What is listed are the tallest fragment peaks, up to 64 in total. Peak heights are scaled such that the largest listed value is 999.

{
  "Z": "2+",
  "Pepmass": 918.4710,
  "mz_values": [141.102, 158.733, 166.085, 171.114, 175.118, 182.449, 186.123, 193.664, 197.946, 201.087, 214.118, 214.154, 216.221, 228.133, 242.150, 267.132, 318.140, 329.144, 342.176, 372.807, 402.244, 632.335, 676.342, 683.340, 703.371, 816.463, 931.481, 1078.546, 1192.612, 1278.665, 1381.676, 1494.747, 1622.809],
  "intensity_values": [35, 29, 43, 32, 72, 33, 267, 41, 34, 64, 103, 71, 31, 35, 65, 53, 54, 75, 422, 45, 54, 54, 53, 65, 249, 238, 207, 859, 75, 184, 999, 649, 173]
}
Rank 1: NVQICSIFDIATELNR
Confidence in the match: firm, 99%
Next best: none in contention
Modifications: none
Calculated mass: 1834.9247 Da
Backbone bonds with an ion: 10 of 15
Protein's organism: Homo sapiens
Measured neutral mass: 1834.927 Da
Identified fragments: 1381.676 = y12, 1078.546 = y9, 1494.747 = y13, 342.176 = b3, 186.123 = a2, 703.371 = y6, 931.481 = y8, 1278.665 = y11, 1622.809 = y14, 214.118 = b2, 175.118 = y1, 214.154 = internal QI-CO, 242.150 = internal QI, 632.335 = y5, 402.244 = y3, 228.133 = internal VQ

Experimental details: The sample is from Homo sapiens. The study develops a BioID proximity-labelling design for endogenous p53 in which a T2A-BirA* module is knocked into the TP53 locus and a base editor converts T2A cleavage into a p53-BirA* fusion, giving isogenic control and bait populations. Endogenous-design samples are compared with forced overexpression of p53-BirA* and parental controls by label-free quantification after doxorubicin treatment, in biological triplicate. The sample: strain: HCT116; material: cells; treatment: doxorubicin and biotin; dose: doxorubicin 1 µM; biotin 50 µM; time: 24 h; medium: McCoy's 5A with dialyzed FBS; extract: streptavidin enrichment of biotinylated proteins. The protein sample was treated with trypsin for digestion. Spectrometer: Q Exactive. The software merged each recognised isotope cluster into one peak at charge 1.